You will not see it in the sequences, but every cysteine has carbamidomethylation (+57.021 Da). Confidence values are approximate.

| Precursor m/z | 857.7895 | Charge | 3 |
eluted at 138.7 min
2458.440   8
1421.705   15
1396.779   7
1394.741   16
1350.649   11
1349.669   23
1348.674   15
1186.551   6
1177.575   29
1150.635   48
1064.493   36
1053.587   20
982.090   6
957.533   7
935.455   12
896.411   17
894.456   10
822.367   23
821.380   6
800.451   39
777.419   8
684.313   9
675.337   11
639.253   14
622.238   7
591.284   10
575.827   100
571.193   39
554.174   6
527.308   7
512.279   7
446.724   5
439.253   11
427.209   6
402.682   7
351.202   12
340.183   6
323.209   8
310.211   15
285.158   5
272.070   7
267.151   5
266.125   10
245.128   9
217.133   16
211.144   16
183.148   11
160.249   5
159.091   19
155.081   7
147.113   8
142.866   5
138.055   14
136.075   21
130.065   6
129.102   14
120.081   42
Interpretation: HQPDISSGLELPFPPGVPTLDNIK
Confidence: highly likely
Formula: C117H183N29O36 | Calculated monoisotopic mass: 2570.3381 Da | Error: +3.3 ppm | Share of listed intensity explained: 60% | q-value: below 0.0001 | Protein: Extracellular matrix protein 1 (ECM1, Q16610) | Protein positions: 287-310 | Taxon: Homo sapiens | Neutral mass: 2570.347 Da | Peptide ends: one end was not made by the enzyme
Fragment assignments:
575.827,y11²⁺
1150.635,y11
120.081,imm(F)
800.451,y7
1064.493,b10
1177.575,b11
822.367,b8
1053.587,y10
1394.741,y13
211.144,int LP
217.133,int PF-CO
1421.705,b13
129.102,y1-H2O
935.455,b9
351.202,int PPGV
183.148,int LP-CO
266.125,b2
591.284,b5
245.128,int PF
147.113,y1
155.081,int PG
402.682,b8-H2O²⁺
527.308,y10²⁺
340.183,int ELP

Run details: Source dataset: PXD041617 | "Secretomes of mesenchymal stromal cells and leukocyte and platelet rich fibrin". Source species: Homo sapiens. Experimental condition: material: L-PRF conditioned medium; extract: conditioned medium, 3 kDa ultrafiltration. Proteolytic enzyme: trypsin. Fragmentation: HCD; instrument: LTQ Orbitrap Elite.